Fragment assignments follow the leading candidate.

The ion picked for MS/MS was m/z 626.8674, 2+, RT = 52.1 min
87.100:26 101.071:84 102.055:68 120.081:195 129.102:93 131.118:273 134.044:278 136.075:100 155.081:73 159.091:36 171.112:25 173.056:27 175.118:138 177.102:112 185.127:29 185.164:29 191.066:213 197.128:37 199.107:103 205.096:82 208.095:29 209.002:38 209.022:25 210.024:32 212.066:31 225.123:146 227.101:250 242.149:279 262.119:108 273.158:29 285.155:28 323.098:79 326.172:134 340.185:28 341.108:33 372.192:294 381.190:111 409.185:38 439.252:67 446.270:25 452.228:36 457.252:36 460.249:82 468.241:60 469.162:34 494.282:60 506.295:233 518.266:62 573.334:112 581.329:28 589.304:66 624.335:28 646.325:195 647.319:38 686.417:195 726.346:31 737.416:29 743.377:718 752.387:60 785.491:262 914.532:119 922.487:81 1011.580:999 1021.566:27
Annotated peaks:
immonium Q: 101.071
immonium E: 102.055
y(1): 175.118
b(2)-NH3: 225.123
b(2): 242.149
int(PEV): 326.172
int(PEVL): 439.252
y(3): 460.249
b(4): 468.241
y(8)++: 506.295
y(4): 573.334
y(5): 686.417
y(6): 785.491
y(7): 914.532
y(8): 1011.580
Possible identities:
* LQPEVLLVE(+57.02)R (prob. 0.75)
* something unlisted (prob. 0.25)

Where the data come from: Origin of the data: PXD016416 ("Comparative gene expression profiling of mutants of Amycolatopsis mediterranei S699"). Species of origin: Amycolatopsis mediterranei S699. The sample: material: cells. Proteolytic enzyme: trypsin. The mass spectrometer was Q Exactive.